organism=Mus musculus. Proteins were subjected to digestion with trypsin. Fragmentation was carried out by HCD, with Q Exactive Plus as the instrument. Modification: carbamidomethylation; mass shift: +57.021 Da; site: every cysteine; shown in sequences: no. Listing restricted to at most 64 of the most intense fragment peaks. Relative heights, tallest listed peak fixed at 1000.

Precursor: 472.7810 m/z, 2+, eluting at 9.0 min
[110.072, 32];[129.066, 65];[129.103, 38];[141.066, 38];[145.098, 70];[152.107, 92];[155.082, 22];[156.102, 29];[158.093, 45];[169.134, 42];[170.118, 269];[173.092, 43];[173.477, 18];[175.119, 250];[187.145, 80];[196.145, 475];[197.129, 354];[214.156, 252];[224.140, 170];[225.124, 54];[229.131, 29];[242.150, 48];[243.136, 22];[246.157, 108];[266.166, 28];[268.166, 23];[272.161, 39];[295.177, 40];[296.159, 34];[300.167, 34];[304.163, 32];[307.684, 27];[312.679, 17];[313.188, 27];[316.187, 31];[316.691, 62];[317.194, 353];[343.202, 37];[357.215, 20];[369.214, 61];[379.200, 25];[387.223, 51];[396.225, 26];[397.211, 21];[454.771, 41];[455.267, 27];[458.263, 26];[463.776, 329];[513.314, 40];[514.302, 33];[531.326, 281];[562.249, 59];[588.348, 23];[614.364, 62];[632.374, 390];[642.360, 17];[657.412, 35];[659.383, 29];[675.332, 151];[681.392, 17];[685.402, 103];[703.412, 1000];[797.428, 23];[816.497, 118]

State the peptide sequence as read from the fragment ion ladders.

With a charge of 2+, the precursor at m/z 472.7810 amounts to 943.547 Da as a neutral molecule.

The y ladder begins at 19.018 (water plus a proton) and is read from the C-terminus:
y1 175.119: +156.101 = R
y2 246.157: +71.038 = A
y3 317.194: +71.037 = A
y 531.326: +214.132 = a gap (could be L/I + T, in either order)
y 632.374: +101.048 = T
y 703.412: +71.038 = A
y 816.497: +113.085 = L/I
Delta mass, final y ion to intact peptide (MH+): 128.06 = Q

Series: b; read from: N-terminus; start: a proton (1.007):
b2 242.150: +241.143 = a gap (could be L/I + Q, in either order)
b3 313.188: +71.038 = A

Putting the steps together: QLAT{214.132}AAR. This is not a full sequence. Mass does not tell L from I, so L stands for either.

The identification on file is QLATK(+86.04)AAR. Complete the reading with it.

K(+86.04) weighs 214.132, for the gap of 214.132.
Whole peptide: calculated 943.545 Da, measured 943.547.

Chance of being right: 90%
Matched peaks: 703.41 is y6; 632.37 is y5; 317.19 is y3; 463.78 is p-H2O(2+); 531.33 is y4; 214.16 is a2; 175.12 is y1; 224.14 is b2-H2O; 816.50 is y7; 246.16 is y2; 685.40 is y6-H2O; 145.10 is internal AT-CO; 614.36 is y5-H2O; 316.69 is y5(2+); 369.21 is internal ATK(+86.04)-H2O; 225.12 is b2-NH3; 387.22 is internal ATK(+86.04); 242.15 is b2; 158.09 is y1-NH3; 173.09 is internal AT; 295.18 is b3-H2O; 513.31 is y4-H2O; 343.20 is y6-H2O(2+); 300.17 is y3-NH3; 296.16 is b3-NH3; 514.30 is y4-NH3; 316.19 is internal TK(+86.04); 229.13 is y2-NH3; 266.17 is y4(2+); 307.68 is y5-H2O(2+); 313.19 is b3; 458.26 is internal ATK(+86.04)A; 396.23 is b4-H2O; 155.08 is internal AT-H2O; 397.21 is b4-NH3; 357.22 is internal K(+86.04)AA; 681.39 is b6-H2O